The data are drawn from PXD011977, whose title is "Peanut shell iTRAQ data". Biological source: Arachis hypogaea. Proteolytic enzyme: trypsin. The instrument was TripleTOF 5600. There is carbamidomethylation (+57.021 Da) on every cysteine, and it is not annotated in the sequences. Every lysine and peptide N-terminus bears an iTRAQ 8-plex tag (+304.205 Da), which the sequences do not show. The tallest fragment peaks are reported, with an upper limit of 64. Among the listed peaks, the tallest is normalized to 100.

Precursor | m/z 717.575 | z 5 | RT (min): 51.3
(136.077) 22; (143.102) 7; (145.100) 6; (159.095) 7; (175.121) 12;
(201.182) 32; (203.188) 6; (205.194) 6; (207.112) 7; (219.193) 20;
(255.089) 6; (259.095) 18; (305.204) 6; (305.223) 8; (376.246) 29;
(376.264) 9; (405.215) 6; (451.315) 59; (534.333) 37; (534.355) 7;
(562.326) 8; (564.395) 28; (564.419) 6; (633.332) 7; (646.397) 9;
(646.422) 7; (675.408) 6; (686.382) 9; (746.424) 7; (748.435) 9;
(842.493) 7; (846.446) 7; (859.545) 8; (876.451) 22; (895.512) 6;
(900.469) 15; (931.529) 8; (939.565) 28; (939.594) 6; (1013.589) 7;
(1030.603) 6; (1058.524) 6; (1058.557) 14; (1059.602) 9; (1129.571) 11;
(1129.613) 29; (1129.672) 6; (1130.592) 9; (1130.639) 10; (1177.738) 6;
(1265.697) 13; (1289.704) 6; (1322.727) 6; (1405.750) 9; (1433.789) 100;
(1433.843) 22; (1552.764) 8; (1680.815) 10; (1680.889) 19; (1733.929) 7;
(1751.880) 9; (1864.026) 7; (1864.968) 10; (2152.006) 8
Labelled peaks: y1 at 451.315, y2 at 564.395, b3 at 939.565, b11^2 at 876.451, imm Y at 136.077, b10 at 1680.889, b6 at 1265.697, b12 at 1864.968, b11 at 1751.880, b8-18 at 1405.750, y4 at 842.493, b7 at 1322.727
Candidates:
1. SKDPNDGTEQALLSELSSFNDYLK (confidence 0.90)
Modified residues: only the fixed ones
Monoisotopic mass: 3582.8822 Da
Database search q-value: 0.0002
Neutral mass: 3582.839 Da